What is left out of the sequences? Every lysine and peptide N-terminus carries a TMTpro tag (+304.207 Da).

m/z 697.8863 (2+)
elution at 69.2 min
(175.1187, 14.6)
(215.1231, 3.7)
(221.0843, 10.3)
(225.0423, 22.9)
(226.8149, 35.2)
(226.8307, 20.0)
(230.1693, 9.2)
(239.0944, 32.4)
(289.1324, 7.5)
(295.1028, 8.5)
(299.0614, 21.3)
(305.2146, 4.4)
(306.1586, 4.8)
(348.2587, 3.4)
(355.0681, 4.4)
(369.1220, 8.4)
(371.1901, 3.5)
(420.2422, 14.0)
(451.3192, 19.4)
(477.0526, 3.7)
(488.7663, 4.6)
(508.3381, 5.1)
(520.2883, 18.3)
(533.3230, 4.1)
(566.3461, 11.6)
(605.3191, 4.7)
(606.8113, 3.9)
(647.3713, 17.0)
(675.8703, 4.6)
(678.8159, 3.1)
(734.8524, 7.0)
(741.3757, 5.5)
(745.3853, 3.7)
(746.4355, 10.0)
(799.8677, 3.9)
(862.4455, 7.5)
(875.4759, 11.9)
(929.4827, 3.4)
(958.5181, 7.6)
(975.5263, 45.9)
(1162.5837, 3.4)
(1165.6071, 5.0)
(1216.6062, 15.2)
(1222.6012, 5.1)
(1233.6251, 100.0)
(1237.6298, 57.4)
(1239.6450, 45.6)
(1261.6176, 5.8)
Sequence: DINVETIMR
Probability: 0.99
Calculated monoisotopic mass: 1393.7560 Da
Precursor mass error: +1.5 ppm
Matched intensity: 25%
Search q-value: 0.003
Precursor neutral mass: 1393.758 Da
Residues whose order the peaks leave open: T6-I7
Ions assigned: y1 175.12 | y2 306.16 | y4 520.29 | y7 862.45 | y8 975.53 | b1 420.24 | b2 533.32 | b3 647.37 | b4 746.44 | b5 875.48 | y2-NH3 289.13 | b6-H2O 958.52 | cleaved tag 305.21

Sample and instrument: Enzymatic digestion was performed using trypsin. The data come from Orbitrap Fusion Lumos.